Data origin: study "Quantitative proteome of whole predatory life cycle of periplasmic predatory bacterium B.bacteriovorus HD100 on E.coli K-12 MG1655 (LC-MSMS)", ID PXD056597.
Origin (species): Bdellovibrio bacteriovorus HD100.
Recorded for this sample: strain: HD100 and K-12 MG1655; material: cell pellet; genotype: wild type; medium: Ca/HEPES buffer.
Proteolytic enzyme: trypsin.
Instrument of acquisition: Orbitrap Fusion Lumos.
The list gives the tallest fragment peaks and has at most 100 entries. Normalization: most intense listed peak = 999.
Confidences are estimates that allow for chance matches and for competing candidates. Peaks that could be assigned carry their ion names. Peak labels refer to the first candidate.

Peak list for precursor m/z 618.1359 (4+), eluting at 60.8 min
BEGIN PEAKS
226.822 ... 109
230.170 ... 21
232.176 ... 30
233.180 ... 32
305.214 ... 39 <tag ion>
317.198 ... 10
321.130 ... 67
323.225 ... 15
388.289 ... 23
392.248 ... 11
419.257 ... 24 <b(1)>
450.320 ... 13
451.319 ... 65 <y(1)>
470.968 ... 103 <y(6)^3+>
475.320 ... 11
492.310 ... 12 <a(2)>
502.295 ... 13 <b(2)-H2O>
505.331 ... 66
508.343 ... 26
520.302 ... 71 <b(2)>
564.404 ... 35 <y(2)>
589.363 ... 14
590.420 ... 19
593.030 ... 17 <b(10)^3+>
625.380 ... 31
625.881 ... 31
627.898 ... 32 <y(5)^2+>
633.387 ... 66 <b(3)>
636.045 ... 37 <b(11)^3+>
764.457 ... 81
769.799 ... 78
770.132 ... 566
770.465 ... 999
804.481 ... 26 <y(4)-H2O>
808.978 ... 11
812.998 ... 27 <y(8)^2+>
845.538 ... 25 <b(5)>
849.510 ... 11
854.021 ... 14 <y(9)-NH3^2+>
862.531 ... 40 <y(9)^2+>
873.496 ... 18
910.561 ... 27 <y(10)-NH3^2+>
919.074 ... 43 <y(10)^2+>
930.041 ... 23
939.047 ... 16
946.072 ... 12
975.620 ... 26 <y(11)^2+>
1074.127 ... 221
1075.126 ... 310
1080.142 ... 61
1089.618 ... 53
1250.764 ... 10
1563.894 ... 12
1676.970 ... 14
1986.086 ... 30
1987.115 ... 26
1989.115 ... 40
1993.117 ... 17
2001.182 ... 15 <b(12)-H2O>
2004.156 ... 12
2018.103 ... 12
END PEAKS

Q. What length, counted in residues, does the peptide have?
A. Peptide length = 13 residues.

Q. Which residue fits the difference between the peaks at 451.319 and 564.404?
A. Here the gap is 113.085, a match for leucine or isoleucine (L/I) with its residue mass of 113.084.

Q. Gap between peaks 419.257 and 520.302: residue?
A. Gap of 101.045 observed, consistent with residue mass 101.048 for threonine (T).

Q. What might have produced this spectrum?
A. (tmtpro)-NTIIVVDRK(tmtpro)EELK(tmtpro)
Match confidence: 0.99
Alternative assignments: nothing close

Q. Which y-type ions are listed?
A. y1, y2, y5, y6, y8, y9, y10 and y11.